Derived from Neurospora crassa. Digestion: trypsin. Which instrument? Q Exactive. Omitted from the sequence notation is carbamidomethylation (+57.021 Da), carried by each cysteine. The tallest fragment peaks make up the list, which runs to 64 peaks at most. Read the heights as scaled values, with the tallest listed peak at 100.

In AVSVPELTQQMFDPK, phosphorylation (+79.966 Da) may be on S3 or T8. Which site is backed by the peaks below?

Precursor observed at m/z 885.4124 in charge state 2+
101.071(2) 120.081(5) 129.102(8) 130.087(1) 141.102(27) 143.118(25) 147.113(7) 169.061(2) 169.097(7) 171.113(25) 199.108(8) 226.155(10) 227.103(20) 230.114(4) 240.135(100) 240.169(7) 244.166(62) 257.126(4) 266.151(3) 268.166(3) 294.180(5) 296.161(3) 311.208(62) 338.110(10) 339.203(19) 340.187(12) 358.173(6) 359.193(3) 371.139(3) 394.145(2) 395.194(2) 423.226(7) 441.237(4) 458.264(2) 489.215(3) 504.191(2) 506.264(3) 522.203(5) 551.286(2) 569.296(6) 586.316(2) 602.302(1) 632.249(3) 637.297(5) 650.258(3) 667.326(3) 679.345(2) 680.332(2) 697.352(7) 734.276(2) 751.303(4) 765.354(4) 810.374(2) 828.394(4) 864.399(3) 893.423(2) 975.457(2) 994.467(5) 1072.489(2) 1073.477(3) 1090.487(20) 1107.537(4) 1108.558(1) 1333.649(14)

Site: S3. Peptide: AVS[+79.9663]VPELTQQMFDPK. Modification at S3 explains b3 at 338.110, y8 at 994.467 and y11 at 1333.649; modification at T8 does not.

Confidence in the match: near certain
Labelled peaks: immonium Q = 101.071, immonium F = 120.081, y1-H2O = 129.102, y1-NH3 = 130.087, a2 = 143.118, y1 = 147.113, b2 = 171.113, int PE-CO = 199.108, y2-H2O = 226.155, int PE = 227.103, int TQ = 230.114, b3-H3PO4 = 240.135, y2 = 244.166, int QQ = 257.126, b3 = 338.110, b4-H3PO4 = 339.203, int PEL = 340.187, int TQQ = 358.173, y3 = 359.193, int MFD = 394.145, int PELT = 441.237, int TQQM = 489.215, y4 = 506.264, int QMFD = 522.203, int PELTQ = 569.296, y5 = 637.297, y11^2+ = 667.326, int PELTQQ = 697.352, y6 = 765.354, y7 = 893.423, y8 = 994.467, y11 = 1333.649